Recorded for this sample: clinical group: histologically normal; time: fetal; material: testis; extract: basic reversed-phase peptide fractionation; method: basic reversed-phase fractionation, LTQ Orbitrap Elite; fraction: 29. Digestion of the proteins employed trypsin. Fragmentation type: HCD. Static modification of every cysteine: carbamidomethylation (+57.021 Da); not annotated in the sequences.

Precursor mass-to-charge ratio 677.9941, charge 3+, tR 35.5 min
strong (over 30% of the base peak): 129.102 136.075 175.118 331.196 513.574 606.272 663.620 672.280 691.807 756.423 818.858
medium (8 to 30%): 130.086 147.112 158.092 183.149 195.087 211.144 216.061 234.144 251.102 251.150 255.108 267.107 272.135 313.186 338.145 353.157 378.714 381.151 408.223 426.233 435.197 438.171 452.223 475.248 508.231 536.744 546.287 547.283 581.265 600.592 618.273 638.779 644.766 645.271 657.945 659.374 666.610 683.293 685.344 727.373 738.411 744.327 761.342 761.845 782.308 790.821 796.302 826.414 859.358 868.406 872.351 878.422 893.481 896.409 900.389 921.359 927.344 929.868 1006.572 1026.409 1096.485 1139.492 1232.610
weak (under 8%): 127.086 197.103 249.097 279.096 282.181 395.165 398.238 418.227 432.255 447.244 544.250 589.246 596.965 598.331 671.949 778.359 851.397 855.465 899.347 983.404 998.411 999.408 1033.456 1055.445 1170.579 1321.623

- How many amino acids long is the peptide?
  Number of residues: 19.

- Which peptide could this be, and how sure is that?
  [Carbamyl]-AEHGPTCMVLHPLAGSPSK (confident, 99%)

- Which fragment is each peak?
  129.102  y1-H2O
130.086  y1-NH3
147.112  y1
234.144  y2
282.181  int(PLA)
313.186  y3-H2O
331.196  y3
353.157  a3
378.714  y8 2+
381.151  b3
418.227  y4
426.233  int(PLAGS)
438.171  b4
447.244  y9 2+
475.248  y5
546.287  y6
589.246  int(PTCMV)
596.965  y17 3+
638.779  b11 2+
659.374  y7
738.411  y8-H2O
756.423  y8
796.302  b7
826.414  y16 2+
851.397  b16 2+
893.481  y9
899.347  a8
927.344  b8
998.411  a9
999.408  a9 13C
1006.572  y10
1026.409  b9
1139.492  b10